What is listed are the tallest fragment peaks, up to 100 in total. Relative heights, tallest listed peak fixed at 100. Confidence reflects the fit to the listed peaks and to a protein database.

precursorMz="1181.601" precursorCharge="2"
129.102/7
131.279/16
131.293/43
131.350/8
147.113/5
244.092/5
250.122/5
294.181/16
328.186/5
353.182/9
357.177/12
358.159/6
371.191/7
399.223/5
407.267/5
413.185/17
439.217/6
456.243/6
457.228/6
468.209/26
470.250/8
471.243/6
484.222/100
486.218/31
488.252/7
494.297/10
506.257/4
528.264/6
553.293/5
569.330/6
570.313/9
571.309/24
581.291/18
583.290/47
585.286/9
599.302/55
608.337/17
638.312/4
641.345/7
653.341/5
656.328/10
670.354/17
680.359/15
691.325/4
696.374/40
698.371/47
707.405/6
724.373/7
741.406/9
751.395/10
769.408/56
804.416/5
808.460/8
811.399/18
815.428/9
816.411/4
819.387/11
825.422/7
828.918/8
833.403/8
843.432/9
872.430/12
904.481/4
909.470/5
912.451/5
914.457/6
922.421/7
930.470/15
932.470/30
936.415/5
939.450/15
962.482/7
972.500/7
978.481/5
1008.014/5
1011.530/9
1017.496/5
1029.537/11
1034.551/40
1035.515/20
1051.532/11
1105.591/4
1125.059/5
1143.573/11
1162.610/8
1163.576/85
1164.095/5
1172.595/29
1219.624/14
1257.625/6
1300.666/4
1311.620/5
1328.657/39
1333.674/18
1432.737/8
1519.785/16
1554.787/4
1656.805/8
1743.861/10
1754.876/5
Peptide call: IFSASISHSVNGGAPETVNSLFK, 0.99
Mods: none; Matched intensity: 32%; Backbone bonds with an ion: 21 of 22; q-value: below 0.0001; Neutral mass: 2361.187 Da
Ions assigned: 1034.551 is y(9) | 1328.657 is b(14) | 1172.595 is p-H2O++ | 1333.674 is y(13) | 608.337 is y(5) | 1519.785 is y(15) | 294.181 is y(2) | 930.470 is b(9) | 1219.624 is y(12) | 872.430 is y(17)++ | 1029.537 is b(10) | 819.387 is b(17)-H2O++ | 1051.532 is y(21)++ | 1143.573 is b(11) | 656.328 is b(14)-NH3++ | 1743.861 is y(17) | 494.297 is y(4) | 751.395 is y(15)-H2O++ | 843.432 is b(8) | 1011.530 is b(10)-H2O | 808.460 is y(7) | 828.918 is y(16)++ | 1432.737 is y(14) | 1656.805 is y(16) | 1162.610 is y(11) | 825.422 is b(8)-H2O | 129.102 is y(1)-H2O | 972.500 is y(19)++ | 488.252 is b(5)-H2O | 707.405 is y(6) | 1257.625 is b(13) | 1125.059 is y(22)++ | 147.113 is y(1) | 407.267 is y(3) | 978.481 is b(20)++ | 912.451 is b(9)-H2O | 1008.014 is y(20)++ | 1311.620 is b(14)-NH3 | 1754.876 is b(18) | 506.257 is b(5) | 1105.591 is y(10) | 1300.666 is a(14)

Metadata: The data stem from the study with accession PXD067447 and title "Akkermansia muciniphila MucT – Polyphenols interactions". The sample under study is from Akkermansia muciniphila ATCC BAA-835. Experimental condition: strain: MucT (ATCC BAA-835); material: cells; medium: basal medium; treatment: vehicle control; time: 21 h. The enzyme used for digestion was trypsin. Measured on Orbitrap Exploris 480 (HCD).